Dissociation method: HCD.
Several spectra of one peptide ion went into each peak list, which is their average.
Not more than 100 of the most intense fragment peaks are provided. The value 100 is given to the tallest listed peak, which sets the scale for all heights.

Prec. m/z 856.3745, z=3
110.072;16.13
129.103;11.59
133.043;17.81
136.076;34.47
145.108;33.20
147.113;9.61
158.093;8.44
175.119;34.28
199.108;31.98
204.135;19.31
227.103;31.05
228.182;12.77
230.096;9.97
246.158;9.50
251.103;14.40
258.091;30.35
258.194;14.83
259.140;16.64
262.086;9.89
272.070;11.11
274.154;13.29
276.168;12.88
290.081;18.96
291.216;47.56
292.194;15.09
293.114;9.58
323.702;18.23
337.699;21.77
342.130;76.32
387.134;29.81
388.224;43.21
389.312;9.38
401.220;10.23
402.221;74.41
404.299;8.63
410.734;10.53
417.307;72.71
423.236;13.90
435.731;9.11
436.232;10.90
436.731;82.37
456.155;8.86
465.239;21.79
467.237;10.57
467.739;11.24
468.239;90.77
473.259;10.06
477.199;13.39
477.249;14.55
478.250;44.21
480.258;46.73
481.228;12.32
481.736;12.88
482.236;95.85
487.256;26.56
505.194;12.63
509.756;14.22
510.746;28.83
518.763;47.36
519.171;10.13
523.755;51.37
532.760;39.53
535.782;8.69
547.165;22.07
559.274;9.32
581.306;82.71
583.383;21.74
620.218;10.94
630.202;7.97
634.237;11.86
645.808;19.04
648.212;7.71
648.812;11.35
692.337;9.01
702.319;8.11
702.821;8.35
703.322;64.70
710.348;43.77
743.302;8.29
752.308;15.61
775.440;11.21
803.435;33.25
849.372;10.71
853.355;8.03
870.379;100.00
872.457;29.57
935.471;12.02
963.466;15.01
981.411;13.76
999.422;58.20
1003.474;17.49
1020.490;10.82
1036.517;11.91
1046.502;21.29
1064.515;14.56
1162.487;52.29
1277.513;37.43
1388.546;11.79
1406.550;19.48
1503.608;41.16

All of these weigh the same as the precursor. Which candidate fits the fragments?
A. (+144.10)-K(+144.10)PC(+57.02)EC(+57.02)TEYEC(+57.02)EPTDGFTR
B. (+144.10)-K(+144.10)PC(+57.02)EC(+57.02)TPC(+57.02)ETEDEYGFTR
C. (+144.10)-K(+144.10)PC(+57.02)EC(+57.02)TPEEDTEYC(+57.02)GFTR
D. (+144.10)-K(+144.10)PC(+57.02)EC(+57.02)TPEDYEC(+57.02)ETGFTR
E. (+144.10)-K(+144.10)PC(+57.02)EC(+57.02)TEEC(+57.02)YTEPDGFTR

Choose D, (+144.10)-K(+144.10)PC(+57.02)EC(+57.02)TPEDYEC(+57.02)ETGFTR.

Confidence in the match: 99%
Peak identities: C(cam) immonium (133.043); Y immonium (136.076); whole tag (145.108); y1-NH3 (158.093); y1 (175.119); internal TP (199.108); internal PE (227.103); internal PC(+57.02)-CO (230.096); internal PC(+57.02) (258.091); y2-NH3 (259.140); internal C(+57.02)T (262.086); internal C(+57.02)E-H2O (272.070); y2 (276.168); internal C(+57.02)E (290.081); internal YE (293.114); b3++ (337.699); internal PED (342.130); internal PC(+57.02)E (387.134); a1 (389.312); b4++ (402.221); b1 (417.307); y3 (423.236); y4 (480.258); b5++ (482.236); internal PEDY (505.194); b6-H2O++ (523.755); b6++ (532.760); internal PC(+57.02)EC(+57.02) (547.165); y5 (581.306); internal PEDYE (634.237); b8++ (645.808); internal PC(+57.02)EC(+57.02)T (648.212); y6-H2O (692.337); b9++ (703.322); y6 (710.348); y12-H2O++ (743.302); y12++ (752.308); a4 (775.440); b4 (803.435); b11++ (849.372); y7-NH3 (853.355); y7 (870.379); a5 (935.471); b5 (963.466); y8-H2O (981.411); y8 (999.422); a6 (1036.517); b6-H2O (1046.502); b6 (1064.515); y9 (1162.487); y10 (1277.513); y11-H2O (1388.546); y11 (1406.550); y12 (1503.608)